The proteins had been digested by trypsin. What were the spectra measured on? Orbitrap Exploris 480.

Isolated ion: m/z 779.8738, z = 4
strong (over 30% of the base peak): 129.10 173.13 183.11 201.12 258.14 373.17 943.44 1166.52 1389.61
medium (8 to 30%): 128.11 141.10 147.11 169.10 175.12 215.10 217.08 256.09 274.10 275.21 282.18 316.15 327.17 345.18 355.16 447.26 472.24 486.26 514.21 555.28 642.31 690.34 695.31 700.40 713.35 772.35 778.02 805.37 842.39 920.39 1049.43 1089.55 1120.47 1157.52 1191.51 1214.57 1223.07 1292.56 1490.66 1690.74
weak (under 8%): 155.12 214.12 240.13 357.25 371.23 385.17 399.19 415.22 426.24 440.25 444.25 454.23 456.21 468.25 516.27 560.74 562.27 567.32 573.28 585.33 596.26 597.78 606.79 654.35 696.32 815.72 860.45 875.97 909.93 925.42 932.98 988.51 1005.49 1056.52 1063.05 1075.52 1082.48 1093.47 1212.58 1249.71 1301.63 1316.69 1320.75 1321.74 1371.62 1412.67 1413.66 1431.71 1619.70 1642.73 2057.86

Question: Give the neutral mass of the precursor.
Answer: 3115.466 Da, which is the difference m/z − 1.00728 multiplied by 4.

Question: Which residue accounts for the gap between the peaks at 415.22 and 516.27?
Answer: The difference is 101.05, which corresponds to threonine (T), residue mass 101.05.

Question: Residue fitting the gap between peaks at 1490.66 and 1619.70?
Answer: Here the gap is 129.04, a match for glutamate (E) with its residue mass of 129.04.

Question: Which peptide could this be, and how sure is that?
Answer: VTVDTGVIPASEEKAETPTAAEDDNEGDKK
Match confidence: 0.99

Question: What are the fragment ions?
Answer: 129.10 [y1-H2O] | 141.10 [int PA-CO] | 147.11 [y1] | 169.10 [int PA] | 173.13 [a2] | 183.11 [b2-H2O] | 201.12 [b2] | 215.10 [int VD] | 217.08 [int DT] | 240.13 [int EK-H2O] | 256.09 [int DTG-H2O] | 258.14 [int EK] | 274.10 [int DTG] | 275.21 [y2] | 282.18 [b3-H2O] | 316.15 [int TVD] | 371.23 [int TGVI] | 373.17 [int VDTG] | 385.17 [int PASE] | 399.19 [int AETP] | 415.22 [b4] | 447.26 [y4] | 514.21 [int PASEE] | 516.27 [b5] | 555.28 [b6-H2O] | 560.74 [y10^2] | 573.28 [b6] | 596.26 [y11^2] | 642.31 [int PASEEK] | 654.35 [b7-H2O] | 690.34 [y6] | 695.31 [y13^2] | 778.02 [y22^3] | 805.37 [y7] | 815.72 [y23^3] | 909.93 [y17^2] | 920.39 [y8] | 1049.43 [y9] | 1082.48 [y20^2] | 1120.47 [y10] | 1157.52 [y22-H2O^2] | 1166.52 [y22^2] | 1191.51 [y11] | 1223.07 [y23^2] | 1292.56 [y12] | 1389.61 [y13] | 1490.66 [y14] | 1619.70 [y15] | 1690.74 [y16]

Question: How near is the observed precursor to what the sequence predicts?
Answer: Expected m/z 779.8743; deviation -0.6 ppm.

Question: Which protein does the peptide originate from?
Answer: Eukaryotic translation initiation factor 5B (EIF5B, O60841, Homo sapiens), residues 285 to 314.